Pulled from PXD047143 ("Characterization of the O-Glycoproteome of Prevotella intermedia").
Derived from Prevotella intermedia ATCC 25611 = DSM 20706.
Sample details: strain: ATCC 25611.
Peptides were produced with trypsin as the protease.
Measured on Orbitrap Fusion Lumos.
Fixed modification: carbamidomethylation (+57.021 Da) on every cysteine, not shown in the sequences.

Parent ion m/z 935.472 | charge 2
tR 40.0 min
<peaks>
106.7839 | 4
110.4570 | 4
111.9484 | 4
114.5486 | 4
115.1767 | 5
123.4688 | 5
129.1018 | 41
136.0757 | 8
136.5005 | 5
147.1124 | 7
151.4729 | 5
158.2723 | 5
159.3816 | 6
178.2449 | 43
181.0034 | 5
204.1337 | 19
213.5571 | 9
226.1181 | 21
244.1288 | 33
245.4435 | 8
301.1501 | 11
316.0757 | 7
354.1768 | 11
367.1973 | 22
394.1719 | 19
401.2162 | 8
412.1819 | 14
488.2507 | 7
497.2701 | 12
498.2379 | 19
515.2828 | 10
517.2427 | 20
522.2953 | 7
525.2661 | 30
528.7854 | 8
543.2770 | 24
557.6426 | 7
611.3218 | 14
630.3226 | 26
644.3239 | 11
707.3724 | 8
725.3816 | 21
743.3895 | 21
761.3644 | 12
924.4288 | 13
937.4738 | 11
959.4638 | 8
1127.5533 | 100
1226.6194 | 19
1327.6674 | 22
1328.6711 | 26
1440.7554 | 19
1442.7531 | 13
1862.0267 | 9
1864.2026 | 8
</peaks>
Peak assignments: {"y1 +K": 147.1124, "y2 +G": 204.1337, "y3 +Y": 367.1973, "y4 +M": 498.2379, "y5 +I": 611.3218, "y8 +GQY": 959.4638, "y10 +PA": 1127.5533, "y11 +V": 1226.6194, "y12 +T": 1327.6674, "y13 +I": 1440.7554, "b5": 543.2770, "b6 +T": 644.3239, "b7 +V": 743.3895, "y1-H2O": 129.1018, "b4-H2O": 412.1819, "b5-H2O": 525.2661, "b7-H2O": 725.3816, "a5": 515.2828, "PAG internal": 226.1181, "N[+0.9840]K internal": 244.1288, "GN[+0.9840]K internal": 301.1501, "PAGQ internal": 354.1768, "PAGQY internal": 517.2427, "PAGQYI internal": 630.3226, "imm. Y": 136.0757, "y12 M+1": 1328.6711}
First choice: EGN[+0.9840]KITVPAGQYIMYGK
Confidence: 95%
Chemical formula: C84H132N20O26S; Calculated mass: 1868.9342 Da; Explained intensity: 69%; Bond coverage: 10 of 16; Precursor neutral mass: 1868.929 Da; Order not shown by the fragments: E1-K4, P8-A9, G10-Y12